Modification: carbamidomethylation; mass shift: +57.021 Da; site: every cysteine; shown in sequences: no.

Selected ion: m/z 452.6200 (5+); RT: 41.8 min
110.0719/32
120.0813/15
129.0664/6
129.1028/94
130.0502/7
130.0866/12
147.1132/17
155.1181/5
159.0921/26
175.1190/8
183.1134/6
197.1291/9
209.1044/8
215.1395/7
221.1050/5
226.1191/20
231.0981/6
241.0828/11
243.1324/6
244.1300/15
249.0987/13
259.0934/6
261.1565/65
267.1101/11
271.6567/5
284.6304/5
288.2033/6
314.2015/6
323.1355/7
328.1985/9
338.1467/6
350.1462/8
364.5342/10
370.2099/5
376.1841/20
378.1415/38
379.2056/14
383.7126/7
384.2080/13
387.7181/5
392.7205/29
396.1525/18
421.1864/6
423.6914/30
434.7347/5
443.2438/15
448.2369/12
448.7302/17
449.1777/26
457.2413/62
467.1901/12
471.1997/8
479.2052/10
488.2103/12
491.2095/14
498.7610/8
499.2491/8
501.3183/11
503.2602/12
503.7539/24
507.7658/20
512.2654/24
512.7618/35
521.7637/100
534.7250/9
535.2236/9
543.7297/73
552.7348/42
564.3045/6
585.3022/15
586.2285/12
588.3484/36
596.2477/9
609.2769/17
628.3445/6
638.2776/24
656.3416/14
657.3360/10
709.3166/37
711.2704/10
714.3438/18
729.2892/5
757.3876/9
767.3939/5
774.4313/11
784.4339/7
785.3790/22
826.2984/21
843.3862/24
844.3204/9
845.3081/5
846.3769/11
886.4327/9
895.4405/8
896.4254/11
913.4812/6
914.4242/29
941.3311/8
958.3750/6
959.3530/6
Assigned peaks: y1 +K 147.11, y2 +N 261.16, y3 +D 376.18, y4 +D 491.21, y5 +F 638.28, y6 +A 709.32, y7 +H 846.38, y7 2+ 423.69, y8 2+ +E 488.21, y9 2+ +E 552.73, y10 2+ +I 609.28, b5 2+ 271.66, b6 2+ +L 328.20, b7 +E 784.43, b7 2+ 392.72, b8 +E 913.48, b8 2+ 457.24, b9 2+ +E 521.76, y1-H2O 129.10, y1-NH3 130.09, y2-NH3 244.13, y8-H2O 2+ 479.21, y9-H2O 2+ 543.73, b2-NH3 183.11, b7-H2O 2+ 383.71, b7-NH3 2+ 384.21, b8-H2O 2+ 448.24, b8-NH3 2+ 448.73, b9-H2O 2+ 512.76, HA internal 209.10, LE-CO internal 215.14, EE-CO internal 231.10, EE-H2O internal 241.08, LE internal 243.13, EH-H2O internal 249.10, EE internal 259.09, EH internal 267.11, EHA internal 338.15, EEH-H2O internal 378.14, EEH internal 396.15, EEHA internal 467.19, HAFD internal 471.20, immonium H 110.07, immonium F 120.08
Plausible peptides:
- KAADRLEEEIEEHAFDDNK (confident)
Error: +8.2 ppm | Matched intensity: 60% | Bonds covered: 14 of 18 | Protein: Transmembrane and coiled-coil domain-containing protein 3 (TMCO3, Q6UWJ1) | Protein positions: 189-207 | Precursor neutral mass: 2258.064 Da

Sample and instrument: Source species: Homo sapiens. Digestion: trypsin. Fragmentation mode: HCD.